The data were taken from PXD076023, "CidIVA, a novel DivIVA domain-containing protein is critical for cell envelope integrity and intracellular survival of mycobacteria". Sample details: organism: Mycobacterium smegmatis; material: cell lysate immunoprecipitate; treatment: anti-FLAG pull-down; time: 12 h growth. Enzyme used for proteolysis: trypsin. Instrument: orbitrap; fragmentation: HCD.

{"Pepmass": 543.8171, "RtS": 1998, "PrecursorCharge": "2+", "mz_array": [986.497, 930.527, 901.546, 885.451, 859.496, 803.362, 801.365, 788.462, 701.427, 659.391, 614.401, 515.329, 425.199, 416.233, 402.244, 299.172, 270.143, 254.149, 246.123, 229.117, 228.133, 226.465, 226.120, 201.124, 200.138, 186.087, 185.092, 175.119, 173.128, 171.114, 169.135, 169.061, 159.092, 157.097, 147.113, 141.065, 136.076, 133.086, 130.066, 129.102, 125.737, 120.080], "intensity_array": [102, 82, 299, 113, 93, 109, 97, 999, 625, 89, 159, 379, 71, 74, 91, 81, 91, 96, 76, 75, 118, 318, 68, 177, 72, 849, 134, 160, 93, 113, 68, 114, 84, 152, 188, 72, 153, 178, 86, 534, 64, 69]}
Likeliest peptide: ANLSSVILNR
Certainty: near certain, 99%
Lower-ranked matches: none close
PTMs: none; Molecular formula: C46H83N15O15; Theoretical neutral mass: 1085.6193 Da; Mass error: +0.3 ppm; Intensity explained: 55%; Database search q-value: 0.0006; Residues whose order the peaks leave open: A1-N2, L8-N9
Ion assignments: 788.462 y7, 186.087 b2, 701.427 y6, 515.329 y4, 901.546 y8, 201.124 internal-LS, 175.119 y1, 614.401 y5, 228.133 internal-NL, 169.061 b2-NH3, 173.128 internal-LS-CO, 402.244 y3, 299.172 b3, 200.138 internal-NL-CO